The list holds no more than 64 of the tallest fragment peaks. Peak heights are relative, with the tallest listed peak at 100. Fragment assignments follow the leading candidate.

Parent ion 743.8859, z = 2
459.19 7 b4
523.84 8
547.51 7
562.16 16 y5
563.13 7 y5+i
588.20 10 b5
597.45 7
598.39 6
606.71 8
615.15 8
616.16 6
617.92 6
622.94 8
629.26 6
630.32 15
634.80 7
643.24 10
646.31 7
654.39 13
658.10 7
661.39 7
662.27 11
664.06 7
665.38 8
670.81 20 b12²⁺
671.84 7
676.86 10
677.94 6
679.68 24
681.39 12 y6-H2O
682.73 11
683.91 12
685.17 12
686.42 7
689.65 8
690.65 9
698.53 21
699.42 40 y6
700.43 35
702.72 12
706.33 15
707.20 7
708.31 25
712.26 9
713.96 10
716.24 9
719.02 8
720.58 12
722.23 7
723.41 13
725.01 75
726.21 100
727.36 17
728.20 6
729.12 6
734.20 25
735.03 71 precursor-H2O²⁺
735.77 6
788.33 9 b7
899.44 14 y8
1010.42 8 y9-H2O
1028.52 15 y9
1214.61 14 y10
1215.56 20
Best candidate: SGKWESLHTGKEK
Confidence in the match: very strong
Mods: none; Chemical formula: C65H103N19O21; Protein match: Thyroid hormone receptor-associated protein 3 (Thrap3, Q569Z6); Protein's organism: Mus musculus; Precursor neutral mass: 1485.757 Da

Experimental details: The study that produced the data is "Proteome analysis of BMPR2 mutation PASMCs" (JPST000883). Sample origin: Mus musculus. The study examines how deleting PERK changes the proteome of pulmonary artery smooth muscle cells carrying a BMPR2 mutation under hypoxia. Cells with conditional PERK knockout are compared with PERK-intact cells, all under hypoxia. The enzyme used for digestion was trypsin. Mass spectrometer used: Orbitrap Fusion ETD. MS2 resolution: low (0.5 m/z tolerance).